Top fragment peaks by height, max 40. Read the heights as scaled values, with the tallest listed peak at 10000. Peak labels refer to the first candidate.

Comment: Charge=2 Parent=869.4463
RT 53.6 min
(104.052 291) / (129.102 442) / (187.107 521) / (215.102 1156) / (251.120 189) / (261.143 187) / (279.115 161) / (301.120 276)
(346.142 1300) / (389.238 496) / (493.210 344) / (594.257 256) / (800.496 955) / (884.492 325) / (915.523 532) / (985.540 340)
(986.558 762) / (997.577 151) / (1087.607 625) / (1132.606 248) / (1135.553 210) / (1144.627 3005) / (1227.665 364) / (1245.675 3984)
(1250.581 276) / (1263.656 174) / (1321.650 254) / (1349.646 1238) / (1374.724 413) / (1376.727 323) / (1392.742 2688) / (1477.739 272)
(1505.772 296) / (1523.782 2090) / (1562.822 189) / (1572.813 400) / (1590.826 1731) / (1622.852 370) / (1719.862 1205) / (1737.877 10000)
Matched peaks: y2+ 261.14, y3+ 389.24, y7+ 800.50, y8+ 915.52, y9+ 986.56, y10+ 1087.61, y11+ 1144.63, y12+ 1245.68, y13+ 1392.74, y14+ 1523.78, y15+ 1622.85, b2+ 215.10, b3+ 346.14, b4+ 493.21, b5+ 594.26, b12+ 1250.58, b13+ 1349.65, b14+ 1477.74, b15+ 1590.83, y12-H2O+ 1227.67, y13-H2O+ 1374.72, y14-H2O+ 1505.77, b15-H2O+ 1572.81, a2+ 187.11, a13+ 1321.65, a15+ 1562.82, prec+ 1737.88, int MF-CO 251.12, int MF 279.12, Imm-M 104.05
What it could be: {"DVMFTGTADGRVVKLE": "99%"}
Modifications: none
Monoisotopic mass: 1736.8767 Da
Precursor error: +0.8 ppm
Explained intensity: 91%
Bonds covered: 13 of 15
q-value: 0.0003
Protein match: Adipocyte plasma membrane-associated protein (APMAP, Q3T0E5)
Protein's organism: Bos taurus
Order not shown by the fragments: G10-V12

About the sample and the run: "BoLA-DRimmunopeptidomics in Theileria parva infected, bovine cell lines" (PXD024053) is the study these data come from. The sample comes from Bos taurus. The analysis was done without digesting the sample with a protease.